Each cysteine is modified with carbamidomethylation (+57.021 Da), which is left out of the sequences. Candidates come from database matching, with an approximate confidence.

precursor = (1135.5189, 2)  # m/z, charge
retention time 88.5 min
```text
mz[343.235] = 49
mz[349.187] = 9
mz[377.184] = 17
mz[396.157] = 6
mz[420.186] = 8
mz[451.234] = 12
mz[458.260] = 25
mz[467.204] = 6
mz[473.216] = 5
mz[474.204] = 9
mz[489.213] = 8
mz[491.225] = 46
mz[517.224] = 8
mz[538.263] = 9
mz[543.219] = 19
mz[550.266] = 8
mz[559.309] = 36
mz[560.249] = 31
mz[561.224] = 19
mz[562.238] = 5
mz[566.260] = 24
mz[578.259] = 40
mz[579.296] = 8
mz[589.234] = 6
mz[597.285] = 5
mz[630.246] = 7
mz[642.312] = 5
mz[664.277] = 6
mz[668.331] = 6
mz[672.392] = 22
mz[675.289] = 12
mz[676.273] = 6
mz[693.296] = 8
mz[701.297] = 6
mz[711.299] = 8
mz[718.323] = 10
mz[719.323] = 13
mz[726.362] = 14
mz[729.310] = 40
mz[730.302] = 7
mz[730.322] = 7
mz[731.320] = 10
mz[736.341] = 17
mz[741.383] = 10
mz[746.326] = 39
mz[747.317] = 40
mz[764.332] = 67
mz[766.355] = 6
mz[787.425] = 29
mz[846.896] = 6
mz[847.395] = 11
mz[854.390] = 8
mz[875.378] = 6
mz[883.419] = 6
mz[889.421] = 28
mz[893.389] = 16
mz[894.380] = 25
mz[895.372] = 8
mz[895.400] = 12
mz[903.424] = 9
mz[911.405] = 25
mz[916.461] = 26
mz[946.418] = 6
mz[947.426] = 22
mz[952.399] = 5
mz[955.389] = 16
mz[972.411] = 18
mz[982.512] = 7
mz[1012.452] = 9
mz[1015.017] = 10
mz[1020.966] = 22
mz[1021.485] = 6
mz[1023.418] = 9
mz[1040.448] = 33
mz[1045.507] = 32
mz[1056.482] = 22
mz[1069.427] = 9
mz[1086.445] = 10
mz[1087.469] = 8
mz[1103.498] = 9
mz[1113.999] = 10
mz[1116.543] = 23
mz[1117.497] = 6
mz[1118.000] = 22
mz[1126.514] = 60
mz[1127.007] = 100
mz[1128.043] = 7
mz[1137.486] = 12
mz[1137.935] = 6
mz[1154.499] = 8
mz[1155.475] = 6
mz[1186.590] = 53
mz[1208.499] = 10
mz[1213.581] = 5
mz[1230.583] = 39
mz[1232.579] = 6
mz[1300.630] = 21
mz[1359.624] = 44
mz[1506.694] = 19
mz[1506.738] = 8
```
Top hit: ASAFNSWFENAEEDLTDPVK
Probability: 99%
Formula: C101H144N24O36
Calculated mass: 2269.0175 Da
Measured neutral mass: 2269.023 Da
Order not fixed by the main ion series: A1-S2, P18-K20
Fragment ions: 343.235 is y3, 349.187 is a4, 377.184 is b4, 420.186 is internal SAFN, 458.260 is y4, 473.216 is b5-H2O, 474.204 is b5-NH3, 491.225 is b5, 550.266 is y10-NH3²⁺, 559.309 is y5, 560.249 is b6-H2O, 561.224 is b6-NH3, 578.259 is b6, 672.392 is y6, 736.341 is a7, 746.326 is b7-H2O, 747.317 is b7-NH3, 764.332 is b7, 787.425 is y7, 846.896 is y14²⁺, 847.395 is y14²⁺ 13C, 893.389 is b8-H2O, 894.380 is b8-NH3, 911.405 is b8, 916.461 is y8, 947.426 is y16²⁺, 1012.452 is y17-NH3²⁺, 1020.966 is y17²⁺, 1023.418 is b9-NH3, 1040.448 is b9, 1045.507 is y9, 1056.482 is y18²⁺, 1116.543 is y10, 1126.514 is precursor-H2O²⁺, 1127.007 is precursor-NH3²⁺, 1154.499 is b10, 1208.499 is b11-NH3, 1230.583 is y11, 1359.624 is y12, 1506.694 is y13

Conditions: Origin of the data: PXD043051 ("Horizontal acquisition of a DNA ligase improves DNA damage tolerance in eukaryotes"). This sample is of Adineta vaga origin. Recorded for this sample: material: whole animal soluble protein extract. Protease for the digest: trypsin. Run on timsTOF Pro.